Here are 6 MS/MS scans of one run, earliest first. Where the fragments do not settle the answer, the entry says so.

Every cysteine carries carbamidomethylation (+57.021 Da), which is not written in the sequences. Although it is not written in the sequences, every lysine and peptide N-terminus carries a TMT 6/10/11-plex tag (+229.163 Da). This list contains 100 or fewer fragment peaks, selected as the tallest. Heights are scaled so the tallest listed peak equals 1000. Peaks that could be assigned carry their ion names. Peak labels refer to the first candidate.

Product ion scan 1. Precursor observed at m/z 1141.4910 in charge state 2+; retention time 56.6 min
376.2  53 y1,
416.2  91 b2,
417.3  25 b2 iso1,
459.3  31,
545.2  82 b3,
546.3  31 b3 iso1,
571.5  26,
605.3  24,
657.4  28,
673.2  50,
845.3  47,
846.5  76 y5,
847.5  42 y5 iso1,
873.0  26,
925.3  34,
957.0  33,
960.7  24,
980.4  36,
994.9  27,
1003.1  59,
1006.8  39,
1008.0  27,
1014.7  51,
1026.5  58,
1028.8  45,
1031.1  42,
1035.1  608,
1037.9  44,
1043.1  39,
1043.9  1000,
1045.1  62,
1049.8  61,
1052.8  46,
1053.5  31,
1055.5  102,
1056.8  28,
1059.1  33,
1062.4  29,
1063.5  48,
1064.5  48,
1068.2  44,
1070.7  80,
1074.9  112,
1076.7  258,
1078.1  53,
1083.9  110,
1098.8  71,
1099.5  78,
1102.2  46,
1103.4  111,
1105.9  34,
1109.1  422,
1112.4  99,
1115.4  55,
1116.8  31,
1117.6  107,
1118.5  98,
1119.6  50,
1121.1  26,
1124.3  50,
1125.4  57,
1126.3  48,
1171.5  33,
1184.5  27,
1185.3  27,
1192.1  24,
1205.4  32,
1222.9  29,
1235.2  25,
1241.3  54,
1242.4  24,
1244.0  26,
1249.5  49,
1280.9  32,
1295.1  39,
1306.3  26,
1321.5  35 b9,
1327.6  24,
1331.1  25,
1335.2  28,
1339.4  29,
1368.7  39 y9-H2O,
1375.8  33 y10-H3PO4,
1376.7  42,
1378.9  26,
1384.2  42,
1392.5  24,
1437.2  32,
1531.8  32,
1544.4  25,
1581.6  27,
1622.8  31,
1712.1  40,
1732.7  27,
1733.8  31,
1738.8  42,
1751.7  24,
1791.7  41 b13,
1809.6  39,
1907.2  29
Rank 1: ADEPS[+79.9663]SEES[+79.9663]DLEIDK - tentative, 50% or ADEPSS[+79.9663]EES[+79.9663]DLEIDK - doubtful, 25% or ADEPS[+79.9663]S[+79.9663]EESDLEIDK - doubtful, 5%
The peaks do not settle the modification site.

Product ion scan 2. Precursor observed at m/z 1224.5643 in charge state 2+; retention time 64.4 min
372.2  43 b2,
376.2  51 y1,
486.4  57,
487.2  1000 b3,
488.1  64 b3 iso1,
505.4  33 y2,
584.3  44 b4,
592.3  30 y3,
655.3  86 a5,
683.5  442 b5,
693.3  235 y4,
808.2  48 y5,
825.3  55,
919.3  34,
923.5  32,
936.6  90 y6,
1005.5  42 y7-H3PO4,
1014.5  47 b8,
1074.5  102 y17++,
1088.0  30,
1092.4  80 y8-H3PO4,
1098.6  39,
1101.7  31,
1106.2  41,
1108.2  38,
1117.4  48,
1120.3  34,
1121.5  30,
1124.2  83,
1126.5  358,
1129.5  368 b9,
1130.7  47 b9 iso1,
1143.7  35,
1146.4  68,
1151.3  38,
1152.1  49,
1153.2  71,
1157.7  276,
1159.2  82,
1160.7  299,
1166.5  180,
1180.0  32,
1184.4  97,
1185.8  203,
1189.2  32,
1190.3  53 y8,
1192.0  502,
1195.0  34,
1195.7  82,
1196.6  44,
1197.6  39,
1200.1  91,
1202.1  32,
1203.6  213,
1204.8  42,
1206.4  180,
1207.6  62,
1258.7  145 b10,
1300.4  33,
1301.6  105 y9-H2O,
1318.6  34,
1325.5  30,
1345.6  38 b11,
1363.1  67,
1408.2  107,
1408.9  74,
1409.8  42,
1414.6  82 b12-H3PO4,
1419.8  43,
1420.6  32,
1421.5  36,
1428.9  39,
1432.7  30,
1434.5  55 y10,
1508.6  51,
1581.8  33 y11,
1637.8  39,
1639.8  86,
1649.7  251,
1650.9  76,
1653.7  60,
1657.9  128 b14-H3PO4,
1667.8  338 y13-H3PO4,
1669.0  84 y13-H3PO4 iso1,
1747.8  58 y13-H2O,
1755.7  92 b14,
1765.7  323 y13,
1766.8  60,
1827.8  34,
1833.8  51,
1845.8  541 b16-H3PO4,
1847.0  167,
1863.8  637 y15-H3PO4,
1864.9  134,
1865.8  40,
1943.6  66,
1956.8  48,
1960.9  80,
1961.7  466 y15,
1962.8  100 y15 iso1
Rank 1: AADPVPSFDESS[+79.9663]QDTSEK - fairly confident, 90% or AADPVPSFDES[+79.9663]SQDTSEK - doubtful, 5%
The peaks do not settle the modification site.

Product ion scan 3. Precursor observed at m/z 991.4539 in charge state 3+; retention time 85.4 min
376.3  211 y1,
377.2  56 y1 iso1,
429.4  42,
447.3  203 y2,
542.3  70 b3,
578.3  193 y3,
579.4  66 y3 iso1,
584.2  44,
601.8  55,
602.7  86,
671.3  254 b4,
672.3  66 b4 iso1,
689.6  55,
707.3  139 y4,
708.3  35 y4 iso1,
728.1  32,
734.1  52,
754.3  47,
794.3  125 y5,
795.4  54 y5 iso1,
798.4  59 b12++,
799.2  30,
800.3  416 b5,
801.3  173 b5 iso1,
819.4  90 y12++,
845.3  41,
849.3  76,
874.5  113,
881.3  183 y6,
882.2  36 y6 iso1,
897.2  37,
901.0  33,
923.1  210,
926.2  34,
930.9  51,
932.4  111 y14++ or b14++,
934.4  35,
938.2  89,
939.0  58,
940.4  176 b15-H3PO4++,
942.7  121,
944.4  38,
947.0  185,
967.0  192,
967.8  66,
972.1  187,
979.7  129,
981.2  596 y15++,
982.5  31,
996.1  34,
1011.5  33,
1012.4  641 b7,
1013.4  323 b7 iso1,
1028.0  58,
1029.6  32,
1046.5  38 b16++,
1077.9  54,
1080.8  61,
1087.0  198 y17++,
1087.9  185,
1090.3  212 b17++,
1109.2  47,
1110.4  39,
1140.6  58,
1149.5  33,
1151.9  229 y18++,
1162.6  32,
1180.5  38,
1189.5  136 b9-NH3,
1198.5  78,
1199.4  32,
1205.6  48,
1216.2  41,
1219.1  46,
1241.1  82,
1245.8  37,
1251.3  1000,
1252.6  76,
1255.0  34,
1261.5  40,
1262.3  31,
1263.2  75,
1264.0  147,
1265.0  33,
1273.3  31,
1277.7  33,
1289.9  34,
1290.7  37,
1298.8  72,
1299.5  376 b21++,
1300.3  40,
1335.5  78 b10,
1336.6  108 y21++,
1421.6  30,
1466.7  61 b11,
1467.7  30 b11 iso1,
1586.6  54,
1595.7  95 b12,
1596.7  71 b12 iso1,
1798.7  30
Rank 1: AQIEEPDPPEMETS[+79.9663]LDSSEMAK - fairly confident, 85% or AQIEEPDPPEMET[+79.9663]SLDSSEMAK - doubtful, 10%
The peaks do not settle the modification site.

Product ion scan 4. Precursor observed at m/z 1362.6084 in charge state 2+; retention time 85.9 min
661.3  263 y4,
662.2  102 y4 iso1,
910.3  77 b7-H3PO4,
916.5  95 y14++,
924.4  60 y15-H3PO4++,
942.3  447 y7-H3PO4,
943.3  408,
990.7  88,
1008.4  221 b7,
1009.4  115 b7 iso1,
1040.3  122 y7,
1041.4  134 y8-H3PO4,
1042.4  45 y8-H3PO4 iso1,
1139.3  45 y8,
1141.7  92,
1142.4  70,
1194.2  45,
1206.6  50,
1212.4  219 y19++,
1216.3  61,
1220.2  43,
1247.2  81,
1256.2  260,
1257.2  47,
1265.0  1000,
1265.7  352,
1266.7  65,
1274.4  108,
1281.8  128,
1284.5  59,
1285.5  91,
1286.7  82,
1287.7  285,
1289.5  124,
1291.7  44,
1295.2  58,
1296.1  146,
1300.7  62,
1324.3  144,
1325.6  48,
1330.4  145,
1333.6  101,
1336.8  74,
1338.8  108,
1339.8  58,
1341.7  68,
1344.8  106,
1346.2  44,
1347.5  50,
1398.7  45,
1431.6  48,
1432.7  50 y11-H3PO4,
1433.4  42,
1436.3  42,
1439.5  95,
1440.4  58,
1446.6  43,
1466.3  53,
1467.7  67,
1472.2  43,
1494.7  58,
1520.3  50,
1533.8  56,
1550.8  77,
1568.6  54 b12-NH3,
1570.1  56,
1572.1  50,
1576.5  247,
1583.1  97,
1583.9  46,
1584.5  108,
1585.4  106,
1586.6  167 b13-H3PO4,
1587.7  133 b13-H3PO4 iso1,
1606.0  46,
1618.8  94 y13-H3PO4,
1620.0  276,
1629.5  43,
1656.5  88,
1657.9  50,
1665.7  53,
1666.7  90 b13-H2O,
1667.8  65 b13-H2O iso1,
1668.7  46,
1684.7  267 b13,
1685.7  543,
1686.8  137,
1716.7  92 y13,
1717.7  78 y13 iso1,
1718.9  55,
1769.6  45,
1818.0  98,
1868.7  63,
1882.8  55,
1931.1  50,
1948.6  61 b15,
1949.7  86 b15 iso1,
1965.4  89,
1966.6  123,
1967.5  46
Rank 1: AS[+79.9663]PITNDGEDEFVPS[+79.9663]DGLDK - leaning, 80% or ASPIT[+79.9663]NDGEDEFVPS[+79.9663]DGLDK - doubtful, 15%
The peaks do not settle the modification site.

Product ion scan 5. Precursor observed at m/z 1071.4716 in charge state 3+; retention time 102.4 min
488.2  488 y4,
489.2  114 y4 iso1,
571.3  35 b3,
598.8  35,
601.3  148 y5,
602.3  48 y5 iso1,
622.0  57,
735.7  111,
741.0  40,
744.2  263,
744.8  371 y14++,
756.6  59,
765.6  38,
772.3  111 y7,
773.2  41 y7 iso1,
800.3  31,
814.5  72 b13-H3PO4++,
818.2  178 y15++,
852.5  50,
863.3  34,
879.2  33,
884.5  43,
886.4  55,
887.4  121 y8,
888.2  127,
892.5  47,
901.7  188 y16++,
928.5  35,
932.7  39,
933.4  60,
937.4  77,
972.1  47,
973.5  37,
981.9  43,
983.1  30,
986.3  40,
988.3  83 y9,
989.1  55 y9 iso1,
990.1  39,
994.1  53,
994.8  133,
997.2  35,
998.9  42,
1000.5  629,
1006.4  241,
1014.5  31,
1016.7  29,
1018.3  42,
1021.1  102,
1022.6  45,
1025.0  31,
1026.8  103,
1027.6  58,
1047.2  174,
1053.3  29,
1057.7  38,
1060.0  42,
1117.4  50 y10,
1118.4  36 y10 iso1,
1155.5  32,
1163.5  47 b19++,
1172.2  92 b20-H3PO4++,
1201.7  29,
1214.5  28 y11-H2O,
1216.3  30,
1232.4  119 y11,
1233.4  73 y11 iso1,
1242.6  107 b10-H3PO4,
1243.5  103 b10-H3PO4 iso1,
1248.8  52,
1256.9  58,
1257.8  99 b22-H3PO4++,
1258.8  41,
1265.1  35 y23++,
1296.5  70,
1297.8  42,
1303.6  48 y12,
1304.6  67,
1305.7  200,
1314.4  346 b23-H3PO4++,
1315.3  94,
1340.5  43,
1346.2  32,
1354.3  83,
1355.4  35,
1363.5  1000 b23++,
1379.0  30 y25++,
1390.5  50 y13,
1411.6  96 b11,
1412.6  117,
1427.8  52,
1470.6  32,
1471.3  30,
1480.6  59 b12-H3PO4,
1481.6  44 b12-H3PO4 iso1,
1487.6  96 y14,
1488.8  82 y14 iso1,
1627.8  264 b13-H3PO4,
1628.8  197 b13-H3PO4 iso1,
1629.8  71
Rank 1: LLDLS[+79.9663]DSTSVAS[+79.9663]FPSADETDGNLPESR - tentative, 40% or LLDLSDSTS[+79.9663]VAS[+79.9663]FPSADETDGNLPESR - doubtful, 25% or LLDLSDST[+79.9663]SVAS[+79.9663]FPSADETDGNLPESR - doubtful, 15% or LLDLSDS[+79.9663]TSVAS[+79.9663]FPSADETDGNLPESR - doubtful, 15%
The peaks do not settle the modification site.

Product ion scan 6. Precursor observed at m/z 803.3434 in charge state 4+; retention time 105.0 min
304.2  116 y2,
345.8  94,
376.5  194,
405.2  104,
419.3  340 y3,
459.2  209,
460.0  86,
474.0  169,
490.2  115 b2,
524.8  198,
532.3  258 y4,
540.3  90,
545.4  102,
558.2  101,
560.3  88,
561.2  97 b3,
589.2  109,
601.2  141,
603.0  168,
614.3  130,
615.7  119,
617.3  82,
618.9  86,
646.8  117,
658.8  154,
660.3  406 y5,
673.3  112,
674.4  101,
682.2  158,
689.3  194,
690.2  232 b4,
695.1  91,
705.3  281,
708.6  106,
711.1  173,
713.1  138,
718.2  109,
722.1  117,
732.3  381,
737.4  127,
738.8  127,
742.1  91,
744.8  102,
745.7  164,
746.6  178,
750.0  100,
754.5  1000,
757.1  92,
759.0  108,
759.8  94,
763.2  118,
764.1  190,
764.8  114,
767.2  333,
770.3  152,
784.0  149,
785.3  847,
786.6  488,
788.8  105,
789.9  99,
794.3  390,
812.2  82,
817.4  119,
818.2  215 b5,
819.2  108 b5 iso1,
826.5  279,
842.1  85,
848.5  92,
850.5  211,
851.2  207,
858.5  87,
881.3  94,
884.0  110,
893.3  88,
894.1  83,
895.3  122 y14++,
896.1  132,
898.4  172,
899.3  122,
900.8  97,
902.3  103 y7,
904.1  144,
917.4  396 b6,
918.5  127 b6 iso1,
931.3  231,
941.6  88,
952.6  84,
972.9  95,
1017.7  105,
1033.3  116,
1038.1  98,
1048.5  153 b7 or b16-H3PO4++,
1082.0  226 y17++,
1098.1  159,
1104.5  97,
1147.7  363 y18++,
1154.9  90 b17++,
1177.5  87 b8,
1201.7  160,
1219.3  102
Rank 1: LM[+15.9949]AEQVMEDEFDLDS[+79.9663]DDELQIDER - confident, 99%

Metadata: Sample species: Homo sapiens. The study examines how short (3 h) amino acid withdrawal remodels the phosphoproteome of cytosolic and nuclear fractions of HEK293T cells. Fractionated samples from fed and starved cells were combined by TMT labelling, enriched for phosphopeptides and split into high-pH fractions. Sample conditions: strain: HEK293T; material: cells; extract: phosphopeptide enrichment (Fe-NTA); fraction: 3. Cleaved with trypsin. Measured on Orbitrap Fusion Lumos (CID). Fragment tolerance: 0.5 m/z.